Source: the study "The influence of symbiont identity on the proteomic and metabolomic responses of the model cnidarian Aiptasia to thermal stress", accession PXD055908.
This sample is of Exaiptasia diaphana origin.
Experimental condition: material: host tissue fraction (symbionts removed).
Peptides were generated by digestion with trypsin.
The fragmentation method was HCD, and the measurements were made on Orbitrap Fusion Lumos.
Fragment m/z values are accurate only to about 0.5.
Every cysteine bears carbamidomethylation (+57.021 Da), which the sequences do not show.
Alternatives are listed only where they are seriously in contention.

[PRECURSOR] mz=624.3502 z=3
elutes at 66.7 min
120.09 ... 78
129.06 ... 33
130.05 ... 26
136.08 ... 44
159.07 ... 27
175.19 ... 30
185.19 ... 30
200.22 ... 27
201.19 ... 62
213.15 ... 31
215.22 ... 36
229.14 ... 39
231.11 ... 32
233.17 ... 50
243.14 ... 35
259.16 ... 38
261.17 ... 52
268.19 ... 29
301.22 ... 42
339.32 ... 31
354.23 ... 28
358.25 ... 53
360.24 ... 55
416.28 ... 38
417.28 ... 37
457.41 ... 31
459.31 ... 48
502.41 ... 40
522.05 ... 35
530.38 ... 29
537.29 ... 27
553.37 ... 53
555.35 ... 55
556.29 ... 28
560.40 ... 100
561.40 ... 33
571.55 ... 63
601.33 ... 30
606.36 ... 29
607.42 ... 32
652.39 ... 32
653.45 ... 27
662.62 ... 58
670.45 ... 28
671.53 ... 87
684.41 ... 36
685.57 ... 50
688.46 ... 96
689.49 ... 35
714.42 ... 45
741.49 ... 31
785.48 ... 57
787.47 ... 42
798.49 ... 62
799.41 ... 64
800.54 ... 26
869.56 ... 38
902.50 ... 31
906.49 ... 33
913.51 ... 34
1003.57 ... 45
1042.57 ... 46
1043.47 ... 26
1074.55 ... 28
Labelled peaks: 175.19 (y1+), 459.31 (y4+), 560.40 (y5+), 688.46 (y6+), 787.47 (y7+), 902.50 (y8+), 1003.57 (y9+), 502.41 (y9++), 1074.55 (y10+), 671.53 (y13++), 261.17 (b2+), 530.38 (b5+), 684.41 (b7+), 670.45 (y6-H2O+), 243.14 (b2-H2O+), 233.17 (a2+), 360.24 (y3+ or b3+), 120.09 (imm(F)), 561.40 (y5+ iso1), 689.49 (y6+ iso1)
Match: LFVGLPGLATDVQTVANR
Conf.: 99%
Formula: C84H139N23O25
Monoisotopic mass: 1870.0312 Da
Precursor mass error: -1.3 ppm
Backbone bonds with an ion: 11 of 17
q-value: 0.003
Species: Exaiptasia diaphana
Order taken from the database: L1-F2, V3-L5, P6-G7, V15-N17